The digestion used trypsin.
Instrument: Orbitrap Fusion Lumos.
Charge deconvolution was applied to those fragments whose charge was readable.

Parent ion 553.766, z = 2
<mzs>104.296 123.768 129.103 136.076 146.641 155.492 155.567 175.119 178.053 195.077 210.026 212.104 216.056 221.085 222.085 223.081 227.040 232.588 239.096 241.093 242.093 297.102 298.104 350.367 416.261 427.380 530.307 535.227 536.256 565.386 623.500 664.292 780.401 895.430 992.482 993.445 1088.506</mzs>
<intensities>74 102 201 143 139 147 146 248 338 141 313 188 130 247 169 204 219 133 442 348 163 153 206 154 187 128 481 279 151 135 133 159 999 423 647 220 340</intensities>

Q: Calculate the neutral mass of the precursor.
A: Take the m/z, subtract 1.00728, multiply what remains by 2, and you get 1105.517 Da.

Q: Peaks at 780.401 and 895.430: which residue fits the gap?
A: A difference of 115.029 is observed; it matches aspartate (D), residue mass 115.027.

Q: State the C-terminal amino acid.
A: R, that is, arginine.

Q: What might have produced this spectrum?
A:
1) NPDSYNGAIR, probability 99%

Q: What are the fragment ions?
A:
175.119,y1 +R
416.261,y4 +GAI
530.307,y5 +N
780.401,y7 +SY
895.430,y8 +D
992.482,y9 +P
212.104,b2 +NP
195.077,b2-NH3
136.076,imm(Y)

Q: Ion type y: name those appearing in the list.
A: y1, y4, y5, y7, y8 and y9.

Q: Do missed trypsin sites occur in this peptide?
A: No.

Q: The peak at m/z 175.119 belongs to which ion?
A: m/z 175.119 corresponds to y1, i.e. the last residue (R), charge 1+.